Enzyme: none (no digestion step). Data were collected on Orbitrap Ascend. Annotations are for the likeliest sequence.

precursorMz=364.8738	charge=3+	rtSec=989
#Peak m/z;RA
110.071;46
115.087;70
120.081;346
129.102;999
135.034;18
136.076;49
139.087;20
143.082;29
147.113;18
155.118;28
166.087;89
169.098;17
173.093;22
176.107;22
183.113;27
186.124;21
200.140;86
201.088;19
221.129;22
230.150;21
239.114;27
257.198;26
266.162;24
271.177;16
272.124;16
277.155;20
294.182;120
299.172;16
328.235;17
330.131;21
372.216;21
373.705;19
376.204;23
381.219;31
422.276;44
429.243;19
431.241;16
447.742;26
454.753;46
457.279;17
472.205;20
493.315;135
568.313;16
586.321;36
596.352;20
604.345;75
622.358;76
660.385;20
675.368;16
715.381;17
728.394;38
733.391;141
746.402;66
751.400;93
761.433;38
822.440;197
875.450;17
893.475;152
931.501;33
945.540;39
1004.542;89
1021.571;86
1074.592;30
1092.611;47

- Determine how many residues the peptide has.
  Residue count: 10.

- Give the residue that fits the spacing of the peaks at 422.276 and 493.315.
  Here the gap is 71.039, a match for alanine (A) with its residue mass of 71.037.

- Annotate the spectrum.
  166.087 -> y1; 294.182 -> y2; 422.276 -> y3; 493.315 -> y4; 622.358 -> y5; 751.400 -> y6; 376.204 -> y6(2+); 822.440 -> y7; 893.475 -> y8; 1021.571 -> y9; 200.140 -> b2; 271.177 -> b3; 277.155 -> y2-17; 604.345 -> y5-18; 733.391 -> y6-18; 1004.542 -> y9-17; 183.113 -> b2-17; 1092.611 -> precursor; 115.087 -> internal AA-28; 143.082 -> internal AA; 173.093 -> internal AE-28; 201.088 -> internal AE; 257.198 -> internal KK; 272.124 -> internal AAE; 328.235 -> internal AKK; 330.131 -> internal AEE; 457.279 -> internal EAKK; 120.081 -> imm(F)

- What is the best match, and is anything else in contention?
  AKAAEEAKKF
Reliability: 0.99
Could also be: none close